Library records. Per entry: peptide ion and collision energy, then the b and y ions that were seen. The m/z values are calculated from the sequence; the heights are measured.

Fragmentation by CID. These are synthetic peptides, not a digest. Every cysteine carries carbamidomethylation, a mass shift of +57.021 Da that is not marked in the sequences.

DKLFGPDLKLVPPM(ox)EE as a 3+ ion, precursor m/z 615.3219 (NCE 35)
244.13 65 b2
277.10 170 y2
281.16 5 b5++
357.21 134 b3
387.20 11 b7++
424.14 78 y3
443.74 18 b8++
479.75 19 y8++
504.28 529 b4
507.78 244 b9++
521.19 430 y4
536.29 121 y9++
561.30 303 b5
564.33 390 b10++
618.24 8 y5
642.33 10 y11++
658.36 122 b6
662.39 365 b12++
670.84 12 y12++
710.91 33 b13++
717.31 117 y6
744.38 39 y13++
773.38 244 b7
784.43 999 b14++
800.92 33 y14++
830.40 83 y7
848.95 882 b15++
886.47 459 b8
958.49 29 y8
1014.56 110 b9
1071.58 2 y9
1127.65 22 b10
1186.60 1 y10
1226.71 19 b11
1340.68 1 y12

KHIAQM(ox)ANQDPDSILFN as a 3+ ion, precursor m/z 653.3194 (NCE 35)
190.13 1 b3++
266.16 1 b2
280.13 84 y2
289.67 1 b5++
363.19 3 b6++
379.25 2 b3
393.21 22 y3
398.71 4 b7++
450.28 3 b4
455.73 7 b8++
506.30 5 y4
519.76 18 b9++
577.27 48 b10++
578.34 20 b5
593.33 5 y5
625.80 18 b11++
683.31 15 b12++
708.36 1 y6
725.38 1 b6
726.83 11 b13++
783.37 202 b14++
796.41 3 b7
805.41 15 y7
839.91 844 b15++
910.46 2 b8
913.45 999 b16++
920.44 11 y8
1038.51 3 b9
1048.49 4 y9
1153.54 1 b10
1162.54 2 y10
1233.57 1 y11
1365.62 1 b12
1380.61 1 y12

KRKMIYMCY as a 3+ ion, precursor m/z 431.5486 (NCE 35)
143.11 1 b2++
182.08 419 y1
207.15 1 b3++
272.67 1 b4++
285.20 3 b2
329.22 29 b5++
342.11 144 y2
410.75 119 b6++
413.30 21 b3
473.15 13 y3
476.27 582 b7++
544.34 1 b4
556.28 999 b8++
582.77 3 y8++
636.22 7 y4
657.42 4 b5
749.30 1 y5
820.49 2 b6
880.34 1 y6
951.53 1 b7

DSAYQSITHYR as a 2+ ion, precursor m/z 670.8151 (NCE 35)
203.07 6 b2
274.10 104 b3
338.18 189 y2
345.19 2 y5++
388.71 6 y6++
437.17 108 b4
452.74 44 y7++
475.24 304 y3
502.23 8 b9++
534.27 397 y8++
565.23 48 b5
569.79 324 y9++
576.29 704 y4
613.30 522 y10++
652.26 92 b6
689.37 256 y5
765.34 27 b7
776.40 999 y6
866.39 40 b8
904.46 673 y7
1003.45 101 b9
1067.53 175 y8
1138.56 38 y9
1166.51 96 b10
1225.60 1 y10

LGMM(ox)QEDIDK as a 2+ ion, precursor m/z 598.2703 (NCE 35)
171.11 7 b2
262.14 201 y2
302.15 36 b3
310.15 9 y5++
374.18 29 y6++
375.22 203 y3
447.70 70 y7++
449.19 114 b4
490.25 231 y4
513.22 999 y8++
541.73 255 y9++
577.25 215 b5
619.29 293 y5
706.29 91 b6
747.35 432 y6
821.32 218 b7
894.39 186 y7
934.40 212 b8
1025.43 112 y8
1049.43 239 b9
1082.45 248 y9

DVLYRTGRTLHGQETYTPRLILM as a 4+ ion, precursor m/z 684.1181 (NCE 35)
215.10 4 b2
263.14 36 y2
321.18 3 b8+++
323.21 2 y5++
324.18 2 b5++
328.19 6 b3
371.74 16 y6++
376.23 5 y3
392.56 6 b10+++
403.21 4 b7++
422.26 14 y7++
438.24 11 b11+++
457.25 15 b12+++
481.26 8 b8++
489.31 5 y4
491.25 12 b4
499.94 56 b13+++
520.27 7 y13+++
531.79 14 b9++
542.95 94 b14+++
554.32 14 y9++
576.63 166 b15+++
588.33 8 b10++
591.65 28 y15+++
618.84 273 y10++
630.99 76 b16+++
643.68 27 y16+++
645.41 78 y5
647.35 250 b5
656.86 165 b11++
662.69 85 y17+++
664.67 180 b17+++
685.37 1 b12++
696.37 4 y18+++
711.38 31 y12++
742.46 173 y6
748.40 6 b6
748.41 6 y19+++
749.05 41 b19+++
749.40 41 b13++
786.75 72 b20+++
802.76 9 y20+++
805.42 14 b7
813.92 46 b14++
824.44 566 b21+++
836.45 11 y14++
840.46 18 y21+++
843.51 95 y7
862.14 999 b22+++
864.44 98 b15++
873.48 5 y22+++
886.97 13 y15++
945.98 46 b16++
961.52 6 b8
993.53 3 y17++
996.50 23 b17++
1006.58 51 y8
1062.57 4 b9
1107.62 24 y9
1175.65 1 b10
1179.62 1 b20++
1203.64 5 y20++
1236.67 6 y10
1312.71 1 b11

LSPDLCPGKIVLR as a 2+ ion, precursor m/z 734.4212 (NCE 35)
288.20 6 y2
298.18 3 b3
343.24 7 y6++
387.27 15 y3
391.77 13 y7++
413.20 10 b4
471.78 12 y8++
500.36 29 y4
526.29 14 b5
528.32 169 y9++
541.29 2 b10++
585.84 19 y10++
590.82 3 b11++
628.45 8 y5
634.36 999 y11++
647.37 2 b12++
677.88 100 y12++
685.47 15 y6
686.32 32 b6
782.52 338 y7
783.37 78 b7
840.39 1 b8
942.56 160 y8
968.49 5 b9
1055.64 46 y9
1081.57 8 b10
1170.67 18 y10
1180.64 7 b11
1267.72 31 y11
1293.72 11 b12
1354.75 1 y12

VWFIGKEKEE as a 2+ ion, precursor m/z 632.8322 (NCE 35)
277.10 24 y2
286.15 544 b2
360.18 16 y6++
366.22 7 b6++
405.20 87 y3
416.72 27 y7++
433.22 438 b3
490.26 412 y8++
494.78 21 b8++
534.24 91 y4
546.31 100 b4
559.31 546 b9++
583.30 369 y9++
603.33 56 b5
662.34 69 y5
719.36 674 y6
731.42 27 b6
832.44 619 y7
860.47 98 b7
979.51 999 y8
988.56 231 b8
1117.60 23 b9
1165.59 17 y9

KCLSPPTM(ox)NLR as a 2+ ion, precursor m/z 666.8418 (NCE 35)
288.20 9 y2
289.13 56 b2
342.18 11 b6++
374.19 12 y6++
392.70 3 b7++
402.22 72 b3
402.25 72 y3
422.72 138 y7++
466.22 40 b8++
466.24 40 y8++
489.25 214 b4
523.24 4 b9++
549.28 14 y4
579.79 6 b10++
586.30 19 b5
602.79 157 y10++
650.33 29 y5
683.35 15 b6
747.38 75 y6
784.40 16 b7
844.43 999 y7
931.44 406 b8
931.47 406 y8
1044.55 233 y9
1045.48 114 b9
1158.56 28 b10
1204.58 227 y10

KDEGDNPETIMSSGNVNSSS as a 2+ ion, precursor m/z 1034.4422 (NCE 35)
373.17 8 b3
394.16 32 y4
430.19 15 b4
493.23 36 y5
545.22 180 b5
550.25 10 b10++
607.27 17 y6
659.26 195 b6
659.28 195 b12++
664.29 84 y7
702.80 24 b13++
731.31 11 b14++
751.32 101 y8
756.32 15 b7
788.33 29 b15++
838.35 437 y9
885.36 235 b8
894.89 158 b17++
938.40 198 b18++
969.39 883 y10
981.92 686 b19++
986.41 278 b9
1082.48 223 y11
1099.49 999 b10
1183.53 146 y12
1230.53 633 b11
1312.57 19 y13
1317.56 209 b12
1404.59 180 b13
1409.62 299 y14
1461.62 48 b14
1523.66 80 y15
1575.66 60 b15
1638.69 10 y16
1674.73 176 b16
1695.71 20 y17
1788.77 6 b17
1824.76 5 y18

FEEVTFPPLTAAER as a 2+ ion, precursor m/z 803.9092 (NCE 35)
277.12 23 b2
304.16 2 y2
375.20 5 y3
379.21 2 y7++
406.16 39 b3
427.74 7 y8++
446.24 8 y4
501.27 2 y9++
505.23 47 b4
547.28 21 y5
551.80 1 y10++
601.33 1 y11++
606.28 59 b5
660.37 1 y6
665.85 16 y12++
730.38 1 y13++
753.35 346 b6
757.42 20 y7
850.40 7 b7
854.47 999 y8
947.45 1 b8
1001.54 179 y9
1060.54 16 b9
1102.59 155 y10
1161.58 6 b10
1201.66 23 y11
1232.62 5 b11
1303.66 2 b12
1330.70 8 y12
1432.70 3 b13
1459.74 1 y13